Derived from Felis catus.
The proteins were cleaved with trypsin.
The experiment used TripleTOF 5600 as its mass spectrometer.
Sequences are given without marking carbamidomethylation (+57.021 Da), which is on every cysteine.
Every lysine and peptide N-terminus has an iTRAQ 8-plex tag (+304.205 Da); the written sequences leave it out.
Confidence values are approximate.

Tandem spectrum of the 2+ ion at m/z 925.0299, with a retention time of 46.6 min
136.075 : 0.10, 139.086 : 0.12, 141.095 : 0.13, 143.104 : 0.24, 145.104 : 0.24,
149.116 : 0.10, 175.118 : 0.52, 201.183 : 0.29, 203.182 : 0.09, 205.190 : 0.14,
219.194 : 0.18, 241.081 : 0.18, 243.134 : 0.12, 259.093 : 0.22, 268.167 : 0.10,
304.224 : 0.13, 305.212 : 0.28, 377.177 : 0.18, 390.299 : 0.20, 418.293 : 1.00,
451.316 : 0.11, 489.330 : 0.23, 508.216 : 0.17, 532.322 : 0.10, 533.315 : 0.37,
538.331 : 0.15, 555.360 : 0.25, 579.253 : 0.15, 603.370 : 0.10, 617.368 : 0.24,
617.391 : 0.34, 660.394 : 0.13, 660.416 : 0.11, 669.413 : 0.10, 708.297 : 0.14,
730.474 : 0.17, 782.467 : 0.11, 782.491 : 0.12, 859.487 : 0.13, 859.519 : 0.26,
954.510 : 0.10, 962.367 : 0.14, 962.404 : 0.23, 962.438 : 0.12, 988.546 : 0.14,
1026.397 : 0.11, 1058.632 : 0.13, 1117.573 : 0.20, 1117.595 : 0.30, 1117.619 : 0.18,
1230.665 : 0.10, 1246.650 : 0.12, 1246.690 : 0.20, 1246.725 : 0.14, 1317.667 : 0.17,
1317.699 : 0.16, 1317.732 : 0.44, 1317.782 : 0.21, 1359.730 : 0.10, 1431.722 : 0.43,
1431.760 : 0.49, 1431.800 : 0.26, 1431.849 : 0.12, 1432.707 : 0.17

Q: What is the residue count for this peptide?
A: It contains 14 residues.

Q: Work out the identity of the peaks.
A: 175.118 = y1 | 555.360 = y5 | 669.413 = y6 | 782.491 = y7 | 1058.632 = y9 | 1246.690 = y11 | 1317.732 = y12 | 1431.760 = y13 | 418.293 = b1 | 603.370 = b3 | 660.394 = b4 | 954.510 = b6 | 538.331 = y5-17 | 390.299 = a1 | 268.167 = PAV internal | 136.075 = Y immonium | 305.212 = tag ion

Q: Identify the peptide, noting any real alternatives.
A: INAGMYILNPAVLR
Estimated confidence: 99%
Runners-up: none
Probable co-eluting peptide: IAQLEEELEEEQGNM[Oxidation]EAMSDR, charge 3, m/z 924.42; its peaks: 377.177 = y3 | 489.330 = b2 | 508.216 = y4 | 579.253 = y5 | 617.391 = b3 | 708.297 = y6 | 730.474 = b4 | 859.519 = b5 | 1026.397 = y9 | 1117.595 = b7 | 1359.730 = b9